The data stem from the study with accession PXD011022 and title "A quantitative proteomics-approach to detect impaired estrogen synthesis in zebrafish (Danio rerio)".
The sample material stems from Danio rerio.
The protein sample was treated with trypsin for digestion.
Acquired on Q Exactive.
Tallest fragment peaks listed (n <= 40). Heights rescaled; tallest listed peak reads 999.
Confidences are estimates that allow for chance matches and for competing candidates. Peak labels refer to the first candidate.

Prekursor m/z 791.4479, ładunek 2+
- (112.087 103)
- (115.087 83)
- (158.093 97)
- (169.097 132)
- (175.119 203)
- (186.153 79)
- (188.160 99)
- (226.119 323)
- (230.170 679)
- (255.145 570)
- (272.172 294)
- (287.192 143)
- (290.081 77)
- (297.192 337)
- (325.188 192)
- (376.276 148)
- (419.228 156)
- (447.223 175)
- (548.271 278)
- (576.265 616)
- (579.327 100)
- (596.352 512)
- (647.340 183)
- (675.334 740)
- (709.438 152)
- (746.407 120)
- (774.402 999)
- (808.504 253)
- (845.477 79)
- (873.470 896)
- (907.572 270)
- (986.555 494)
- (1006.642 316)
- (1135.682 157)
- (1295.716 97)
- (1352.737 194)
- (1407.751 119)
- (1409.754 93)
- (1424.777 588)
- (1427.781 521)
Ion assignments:
- y1 +R, 175.119
- y2 +P, 272.172
- y6, 596.352
- y7 +I, 709.438
- y8 +V, 808.504
- y9 +V, 907.572
- y10 +V, 1006.642
- y11 +E, 1135.682
- y12 +C(cam), 1295.716
- b1 +(tmt)-G, 287.192
- b2 +C(cam), 447.223
- b3 +E, 576.265
- b4 +V, 675.334
- b5 +V, 774.402
- b6 +V, 873.470
- b7 +I, 986.555
- y1-NH3, 158.093
- y2-NH3, 255.145
- y6-NH3, 579.327
- a2, 419.228
- a3, 548.271
- a4, 647.340
- a5, 746.407
- a6, 845.477
- internal PA, 169.097
- internal PAG, 226.119
- internal C(cam)E, 290.081
- internal PAGV, 325.188
- immonium R-NH3, 112.087
- intact tag, 230.170
Possible peptides:
1) (tmt)-GC(cam)EVVVIPAGVPR 0.99
Modifications: a TMT 6/10/11-plex tag on the N-terminus and carbamidomethylation on C2
Chemical formula: C67[13C]4H121N18[15N]O19S
Theoretical neutral mass: 1580.8911 Da
Mass error: -6.2 ppm
Stretches of unproven order: P8-V11